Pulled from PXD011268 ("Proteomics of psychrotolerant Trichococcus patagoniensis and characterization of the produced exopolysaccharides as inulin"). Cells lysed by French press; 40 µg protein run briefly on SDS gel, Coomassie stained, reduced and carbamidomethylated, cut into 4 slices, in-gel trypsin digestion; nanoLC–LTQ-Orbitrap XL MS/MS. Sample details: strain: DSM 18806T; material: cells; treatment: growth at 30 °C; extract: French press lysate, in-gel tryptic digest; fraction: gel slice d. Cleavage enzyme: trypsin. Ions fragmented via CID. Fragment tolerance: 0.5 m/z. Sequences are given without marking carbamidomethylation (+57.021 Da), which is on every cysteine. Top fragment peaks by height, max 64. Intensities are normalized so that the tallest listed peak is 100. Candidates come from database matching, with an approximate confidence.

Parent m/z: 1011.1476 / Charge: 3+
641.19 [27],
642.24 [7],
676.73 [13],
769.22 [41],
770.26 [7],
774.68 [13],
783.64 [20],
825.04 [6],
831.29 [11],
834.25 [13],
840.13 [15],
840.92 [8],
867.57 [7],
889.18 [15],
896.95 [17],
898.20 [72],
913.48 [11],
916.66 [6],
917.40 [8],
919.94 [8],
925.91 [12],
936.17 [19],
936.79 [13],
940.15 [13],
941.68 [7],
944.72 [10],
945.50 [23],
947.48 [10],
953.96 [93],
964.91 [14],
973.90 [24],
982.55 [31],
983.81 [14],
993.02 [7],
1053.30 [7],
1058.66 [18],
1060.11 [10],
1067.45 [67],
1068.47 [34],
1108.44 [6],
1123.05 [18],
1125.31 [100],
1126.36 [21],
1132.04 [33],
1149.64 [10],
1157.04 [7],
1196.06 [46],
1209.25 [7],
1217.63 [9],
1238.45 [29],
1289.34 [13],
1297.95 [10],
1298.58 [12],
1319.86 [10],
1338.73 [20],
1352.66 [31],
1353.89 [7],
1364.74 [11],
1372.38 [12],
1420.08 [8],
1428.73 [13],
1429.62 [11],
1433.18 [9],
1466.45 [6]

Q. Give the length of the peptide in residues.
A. The peptide is 27 residues long.

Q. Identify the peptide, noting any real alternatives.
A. IEINQEADHVNTSDINLGGLEQGM[Oxidation]FDR (99%)

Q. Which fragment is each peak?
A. 641.19: y5, 642.24: y5 13C, 676.73: y12^2+, 769.22: y6, 770.26: y6 13C, 783.64: b14^2+, 831.29: b15-H2O^2+, 834.25: y15^2+, 898.20: y7, 913.48: b8, 941.68: y17^2+, 953.96: b17^2+, 982.55: b18^2+, 1058.66: b20-H2O^2+, 1060.11: y19^2+, 1067.45: b20^2+, 1123.05: b21-H2O^2+, 1125.31: y10, 1126.36: y10 13C, 1132.04: b21^2+, 1149.64: b10, 1196.06: b22^2+, 1217.63: y22^2+, 1238.45: y11, 1297.95: b24^2+, 1338.73: y24^2+, 1352.66: y12, 1364.74: b12, 1420.08: b26-H2O^2+